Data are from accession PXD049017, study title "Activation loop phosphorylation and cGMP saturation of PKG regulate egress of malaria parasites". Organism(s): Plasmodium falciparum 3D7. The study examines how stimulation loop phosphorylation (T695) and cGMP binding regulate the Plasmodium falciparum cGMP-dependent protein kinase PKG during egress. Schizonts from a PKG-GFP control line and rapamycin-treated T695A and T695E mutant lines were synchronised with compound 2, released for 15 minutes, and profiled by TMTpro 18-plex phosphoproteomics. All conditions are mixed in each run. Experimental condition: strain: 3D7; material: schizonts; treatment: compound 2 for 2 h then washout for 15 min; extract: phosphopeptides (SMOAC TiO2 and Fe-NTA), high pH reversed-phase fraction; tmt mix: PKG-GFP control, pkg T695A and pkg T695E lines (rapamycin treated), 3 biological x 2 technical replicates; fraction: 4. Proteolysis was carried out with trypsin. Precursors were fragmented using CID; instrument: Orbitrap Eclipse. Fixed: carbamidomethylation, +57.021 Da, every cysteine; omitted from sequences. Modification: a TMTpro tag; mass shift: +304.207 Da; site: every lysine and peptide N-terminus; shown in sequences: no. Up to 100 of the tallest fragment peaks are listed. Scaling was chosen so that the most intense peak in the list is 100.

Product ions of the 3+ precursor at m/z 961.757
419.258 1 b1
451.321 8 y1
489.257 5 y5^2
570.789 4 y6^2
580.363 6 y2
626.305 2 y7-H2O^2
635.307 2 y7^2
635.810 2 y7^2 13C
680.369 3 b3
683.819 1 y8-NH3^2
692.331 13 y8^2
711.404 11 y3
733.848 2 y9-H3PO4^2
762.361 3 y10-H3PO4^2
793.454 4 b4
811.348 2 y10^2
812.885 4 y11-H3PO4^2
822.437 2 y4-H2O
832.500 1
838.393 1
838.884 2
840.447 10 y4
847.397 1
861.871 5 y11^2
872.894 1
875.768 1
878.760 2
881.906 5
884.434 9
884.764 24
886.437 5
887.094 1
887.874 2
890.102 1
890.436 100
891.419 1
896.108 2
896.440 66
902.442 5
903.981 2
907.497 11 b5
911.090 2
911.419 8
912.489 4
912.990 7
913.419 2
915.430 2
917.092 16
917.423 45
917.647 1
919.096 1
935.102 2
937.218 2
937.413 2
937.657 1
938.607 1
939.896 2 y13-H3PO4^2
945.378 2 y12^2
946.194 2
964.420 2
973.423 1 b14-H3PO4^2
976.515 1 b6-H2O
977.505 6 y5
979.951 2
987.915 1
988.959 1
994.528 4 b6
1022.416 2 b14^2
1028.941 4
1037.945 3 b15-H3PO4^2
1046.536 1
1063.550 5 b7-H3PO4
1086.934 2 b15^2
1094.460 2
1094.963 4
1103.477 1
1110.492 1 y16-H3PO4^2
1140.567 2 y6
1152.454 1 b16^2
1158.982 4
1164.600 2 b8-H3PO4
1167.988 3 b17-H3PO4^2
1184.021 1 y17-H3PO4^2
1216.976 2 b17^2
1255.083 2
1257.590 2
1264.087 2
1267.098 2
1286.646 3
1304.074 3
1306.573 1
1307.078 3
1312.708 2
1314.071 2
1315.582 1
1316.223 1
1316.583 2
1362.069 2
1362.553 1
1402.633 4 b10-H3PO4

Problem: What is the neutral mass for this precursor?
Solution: 2882.249 Da = 3 × (m/z − 1.00728).

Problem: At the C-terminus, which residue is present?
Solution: The residue is lysine (K).

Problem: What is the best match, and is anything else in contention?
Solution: NFNLNSS[+79.9663]TGT[+79.9663]NEYHEMEK (95%)

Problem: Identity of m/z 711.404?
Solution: The peak at m/z 711.404 is the ion y3, which here means the last 3 residues (MEK), charge 1+.

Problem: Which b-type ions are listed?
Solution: b1, b3, b4, b5, b6, b14, b15, b16 and b17.

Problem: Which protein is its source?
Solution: Protein FAM33A (PF3D7_0307500, O97253), residues 164 to 181.

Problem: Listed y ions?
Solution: y1, y2, y3, y4, y5, y6, y7, y8, y10, y11 and y12.